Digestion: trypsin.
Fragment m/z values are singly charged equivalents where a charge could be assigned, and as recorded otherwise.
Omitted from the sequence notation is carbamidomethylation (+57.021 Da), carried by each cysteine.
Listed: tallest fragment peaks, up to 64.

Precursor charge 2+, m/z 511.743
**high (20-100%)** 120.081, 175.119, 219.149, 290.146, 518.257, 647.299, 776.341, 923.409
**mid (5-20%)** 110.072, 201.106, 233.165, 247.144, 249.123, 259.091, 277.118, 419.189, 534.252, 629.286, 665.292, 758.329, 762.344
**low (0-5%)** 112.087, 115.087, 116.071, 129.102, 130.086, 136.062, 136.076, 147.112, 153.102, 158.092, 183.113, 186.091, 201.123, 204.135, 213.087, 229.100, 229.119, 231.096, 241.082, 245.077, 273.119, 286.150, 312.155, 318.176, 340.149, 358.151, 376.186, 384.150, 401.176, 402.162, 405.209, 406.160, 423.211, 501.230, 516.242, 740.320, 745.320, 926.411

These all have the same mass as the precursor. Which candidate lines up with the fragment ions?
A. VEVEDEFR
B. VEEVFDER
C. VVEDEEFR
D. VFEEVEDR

The peptide is VFEEVEDR (D). The number of matched b and y ions is 3 for A, 4 for B, 2 for C and 9 for D.

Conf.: secure, 99%
Annotated peaks:
immonium R-NH3	112.087
immonium F	120.081
y1-NH3	158.092
y1	175.119
int EV-CO	201.123
a2	219.149
int EV	229.119
int EE-CO	231.096
int EE-H2O	241.082
int ED	245.077
b2	247.144
int FE-CO	249.123
int EE	259.091
y2-NH3	273.119
int FE	277.118
y2	290.146
b3	376.186
y3-H2O	401.176
y3-NH3	402.162
int FEE	406.160
y3	419.189
y4-NH3	501.230
y4	518.257
y5-H2O	629.286
y5	647.299
y6-H2O	758.329
y6	776.341
y7	923.409